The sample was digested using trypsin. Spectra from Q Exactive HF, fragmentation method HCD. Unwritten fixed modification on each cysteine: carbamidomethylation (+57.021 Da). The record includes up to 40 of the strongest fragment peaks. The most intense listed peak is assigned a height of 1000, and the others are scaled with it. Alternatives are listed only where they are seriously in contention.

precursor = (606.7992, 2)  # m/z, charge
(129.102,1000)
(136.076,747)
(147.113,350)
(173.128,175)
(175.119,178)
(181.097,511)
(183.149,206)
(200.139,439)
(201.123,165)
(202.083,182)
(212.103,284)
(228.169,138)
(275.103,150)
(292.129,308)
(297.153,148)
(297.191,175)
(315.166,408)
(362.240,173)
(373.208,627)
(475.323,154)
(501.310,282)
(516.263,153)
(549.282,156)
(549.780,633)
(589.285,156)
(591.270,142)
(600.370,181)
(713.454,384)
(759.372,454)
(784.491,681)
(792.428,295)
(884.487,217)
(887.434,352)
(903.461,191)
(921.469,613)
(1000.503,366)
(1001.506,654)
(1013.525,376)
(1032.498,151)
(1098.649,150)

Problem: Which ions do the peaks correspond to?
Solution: 147.113 is y1; 362.240 is y3; 475.323 is y4; 792.428 is y7; 921.469 is y8; 292.129 is b2; 129.102 is y1-H2O; 903.461 is y8-H2O; 1032.498 is y9-NH3; 516.263 is y9-H2O^2; 275.103 is b2-NH3; 136.076 is Imm-Y

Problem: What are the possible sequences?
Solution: YQEAMDISKK
Match confidence: 0.99

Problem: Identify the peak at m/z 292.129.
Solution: The peak at m/z 292.129 belongs to b2, i.e. the first 2 residues (YQ), charge 1+.

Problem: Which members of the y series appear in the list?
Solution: y1, y3, y4, y7 and y8.

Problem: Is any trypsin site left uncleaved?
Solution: 1 found, after K9.